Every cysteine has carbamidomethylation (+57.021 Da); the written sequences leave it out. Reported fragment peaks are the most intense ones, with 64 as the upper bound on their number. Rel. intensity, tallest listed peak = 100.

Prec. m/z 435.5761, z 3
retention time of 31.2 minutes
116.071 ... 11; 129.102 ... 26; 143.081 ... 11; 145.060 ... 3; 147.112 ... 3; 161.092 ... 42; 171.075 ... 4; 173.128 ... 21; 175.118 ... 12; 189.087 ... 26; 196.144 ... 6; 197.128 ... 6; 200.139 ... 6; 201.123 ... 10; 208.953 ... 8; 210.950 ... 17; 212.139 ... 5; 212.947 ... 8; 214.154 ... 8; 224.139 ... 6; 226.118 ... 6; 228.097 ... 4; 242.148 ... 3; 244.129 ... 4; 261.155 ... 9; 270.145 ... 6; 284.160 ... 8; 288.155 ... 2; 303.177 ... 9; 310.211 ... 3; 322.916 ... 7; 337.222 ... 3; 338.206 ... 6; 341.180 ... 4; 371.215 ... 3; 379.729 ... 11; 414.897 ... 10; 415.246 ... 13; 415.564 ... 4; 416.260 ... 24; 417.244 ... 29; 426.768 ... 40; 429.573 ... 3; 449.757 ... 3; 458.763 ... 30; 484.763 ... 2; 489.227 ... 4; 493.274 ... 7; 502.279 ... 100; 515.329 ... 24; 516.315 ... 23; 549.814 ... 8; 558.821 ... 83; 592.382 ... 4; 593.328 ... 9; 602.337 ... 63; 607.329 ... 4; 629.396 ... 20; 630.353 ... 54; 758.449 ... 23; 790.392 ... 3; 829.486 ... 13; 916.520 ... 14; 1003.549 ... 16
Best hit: TSLSSAKDVLQR
ID confidence: firm
Close rivals: none
Modified residues: none
Theoretical neutral mass: 1303.7096 Da
Precursor mass error: -2.4 ppm
Matched intensity: 69%
Cleavages seen: 11 of 11
From protein: MORC family CW-type zinc finger protein 1 (MORC1, Q86VD1)
Neutral mass: 1303.706 Da
Peak identities:
m/z 175.118: y1
m/z 303.177: y2
m/z 416.260: y3
m/z 515.329: y4
m/z 630.353: y5
m/z 758.449: y6
m/z 379.729: y6++
m/z 829.486: y7
m/z 415.246: y7++
m/z 916.520: y8
m/z 458.763: y8++
m/z 1003.549: y9
m/z 502.279: y9++
m/z 558.821: y10++
m/z 602.337: y11++
m/z 189.087: b2
m/z 790.392: b8
m/z 371.215: y6-NH3++
m/z 449.757: y8-H2O++
m/z 493.274: y9-H2O++
m/z 549.814: y10-H2O++
m/z 593.328: y11-H2O++
m/z 171.075: b2-H2O
m/z 284.160: b3-H2O
m/z 161.092: a2
m/z 429.573: prec-H2O+++
m/z 173.128: int. SL-CO
m/z 200.139: int. AK
m/z 201.123: int. SL
m/z 214.154: int. LQ-CO
m/z 242.148: int. LQ
m/z 244.129: int. KD
m/z 270.145: int. SLS-H2O
m/z 288.155: int. SLS

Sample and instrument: The origin of the sample is Homo sapiens. The peptides result from digestion with trypsin. Tandem mass spectra were obtained by HCD.